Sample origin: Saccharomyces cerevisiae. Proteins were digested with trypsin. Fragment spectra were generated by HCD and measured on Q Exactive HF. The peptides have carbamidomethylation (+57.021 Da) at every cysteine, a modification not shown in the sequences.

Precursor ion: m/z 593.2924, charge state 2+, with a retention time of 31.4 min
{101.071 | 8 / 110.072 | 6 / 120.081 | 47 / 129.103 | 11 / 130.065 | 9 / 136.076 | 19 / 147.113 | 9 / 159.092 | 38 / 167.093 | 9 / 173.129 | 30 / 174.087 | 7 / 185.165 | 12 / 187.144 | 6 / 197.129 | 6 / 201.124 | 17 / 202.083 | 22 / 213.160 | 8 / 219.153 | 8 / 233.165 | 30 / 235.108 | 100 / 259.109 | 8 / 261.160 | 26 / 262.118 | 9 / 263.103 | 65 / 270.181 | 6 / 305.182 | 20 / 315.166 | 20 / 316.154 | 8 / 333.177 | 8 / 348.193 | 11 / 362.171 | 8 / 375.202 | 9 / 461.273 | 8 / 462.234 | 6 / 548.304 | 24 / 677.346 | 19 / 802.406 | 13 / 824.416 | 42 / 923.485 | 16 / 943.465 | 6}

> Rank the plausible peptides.
DFVFESGVGTK (0.99)

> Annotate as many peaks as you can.
immonium F (120.081), y1-H2O (129.103), y1 (147.113), a2 (235.108), b2 (263.103), y3 (305.182), int. GVGT (315.166), b3 (362.171), y5 (461.273), y6 (548.304), y7 (677.346), y8 (824.416), y9 (923.485)

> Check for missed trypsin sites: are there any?
It has none.

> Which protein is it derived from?
Elongation factor 3A (YEF3, P16521), residues 510 to 520.

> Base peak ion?
It is a2 at m/z 235.108: the first 2 residues (DF), charge 1+, minus CO.